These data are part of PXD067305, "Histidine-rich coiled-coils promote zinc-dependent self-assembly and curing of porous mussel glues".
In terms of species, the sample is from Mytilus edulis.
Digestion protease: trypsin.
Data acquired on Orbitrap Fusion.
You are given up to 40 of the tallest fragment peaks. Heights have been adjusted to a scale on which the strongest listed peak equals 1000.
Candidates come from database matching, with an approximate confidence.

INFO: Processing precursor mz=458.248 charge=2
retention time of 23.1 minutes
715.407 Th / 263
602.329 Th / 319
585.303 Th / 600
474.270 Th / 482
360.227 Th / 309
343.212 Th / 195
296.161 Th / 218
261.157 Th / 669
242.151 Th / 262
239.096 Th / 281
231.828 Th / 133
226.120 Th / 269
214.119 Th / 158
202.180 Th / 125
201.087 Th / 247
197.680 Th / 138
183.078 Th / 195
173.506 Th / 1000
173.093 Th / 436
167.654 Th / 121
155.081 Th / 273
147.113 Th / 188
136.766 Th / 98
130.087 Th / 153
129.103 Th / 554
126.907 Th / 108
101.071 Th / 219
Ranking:
- EALQNVNK | 0.99
PTMs: none; Chemical formula: C38H66N12O14; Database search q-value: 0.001; Observed mass: 914.481 Da
Annotated peaks: y1 (147.113); y2 (261.157); y3 (360.227); y4 (474.270); y5 (602.329); y6 (715.407); b2 (201.087); y1-18 (129.103); y1-17 (130.087); y5-17 (585.303); b2-18 (183.078); b3-18 (296.161); a2 (173.093); int NV (214.119); int LQ (242.151); immonium Q (101.071)